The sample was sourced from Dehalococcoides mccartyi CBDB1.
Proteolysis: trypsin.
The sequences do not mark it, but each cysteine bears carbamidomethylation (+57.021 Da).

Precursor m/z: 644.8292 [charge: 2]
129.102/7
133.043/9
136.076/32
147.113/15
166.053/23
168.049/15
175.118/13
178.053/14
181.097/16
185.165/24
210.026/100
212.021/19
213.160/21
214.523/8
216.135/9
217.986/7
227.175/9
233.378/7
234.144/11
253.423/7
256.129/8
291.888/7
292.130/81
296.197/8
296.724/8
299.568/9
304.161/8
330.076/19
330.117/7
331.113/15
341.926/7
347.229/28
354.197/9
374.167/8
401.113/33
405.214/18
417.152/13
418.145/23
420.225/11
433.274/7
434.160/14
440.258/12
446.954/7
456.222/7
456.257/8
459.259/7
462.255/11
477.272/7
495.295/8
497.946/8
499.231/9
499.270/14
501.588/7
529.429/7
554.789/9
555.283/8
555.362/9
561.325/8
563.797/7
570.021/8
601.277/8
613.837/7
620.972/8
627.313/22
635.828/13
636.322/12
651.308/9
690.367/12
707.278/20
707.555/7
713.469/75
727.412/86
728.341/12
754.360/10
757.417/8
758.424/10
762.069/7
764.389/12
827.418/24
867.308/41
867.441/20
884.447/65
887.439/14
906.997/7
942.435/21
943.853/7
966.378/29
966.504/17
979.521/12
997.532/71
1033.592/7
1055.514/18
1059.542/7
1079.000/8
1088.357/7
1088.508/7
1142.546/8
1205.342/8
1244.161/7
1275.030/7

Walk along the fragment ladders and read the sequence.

The precursor is at m/z 644.8292, its charge is 2+, and its neutral mass is 1287.644 Da.

y series, read from the C-terminus, starting from water plus a proton (19.018):
y1 147.113: +128.095 = K
y2 234.144: +87.031 = S
y3 347.229: +113.085 = L/I
y4 462.255: +115.026 = D
y5 561.325: +99.070 = V
y6 690.367: +129.042 = E
y8 884.447: +194.080 = a mass that would fit G + H
y9 997.532: +113.085 = L/I
Interval from the last y ion to the full peptide (MH+): 291.12 = a mass that would fit Q + Y

b-ion series, N-terminus onward, starting at 1.007 (a proton):
b2 292.130: +291.123 = a mass that would fit Q + Y
b3 405.214: +113.084 = L/I
b ion 728.341: +323.127 = a mass that would fit H + W
b ion 942.435: +214.094 = a mass that would fit D + V
b ion 1055.514: +113.079 = L/I
b ion 1142.546: +87.032 = S
How far from the last b ion to MH+ minus water? 128.09 = K

The steps fix <gap 291.123>L<gap 194.080>EVDLSK, where a mass stands for residues that they leave open. Read L as L or I.

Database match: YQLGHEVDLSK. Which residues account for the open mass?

The gap of 291.123 is YQ, calculated 291.122.
The gap of 194.080 is GH, calculated 194.080.
Whole peptide: calculated 1287.646 Da, measured 1287.644.

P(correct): 99%
Peak annotations: y1-H2O = 129.10; imm. Y = 136.08; y1 = 147.11; y2-H2O = 216.14; y2 = 234.14; b2 = 292.13; y3 = 347.23; b3 = 405.21; y4 = 462.26; y9²⁺ = 499.27; y10-NH3²⁺ = 554.79; y5 = 561.33; precursor-H2O²⁺ = 635.83; precursor-NH3²⁺ = 636.32; y6 = 690.37; b6 = 728.34; y8 = 884.45; b8 = 942.44; y9-H2O = 979.52; y9 = 997.53; b9 = 1055.51; b10 = 1142.55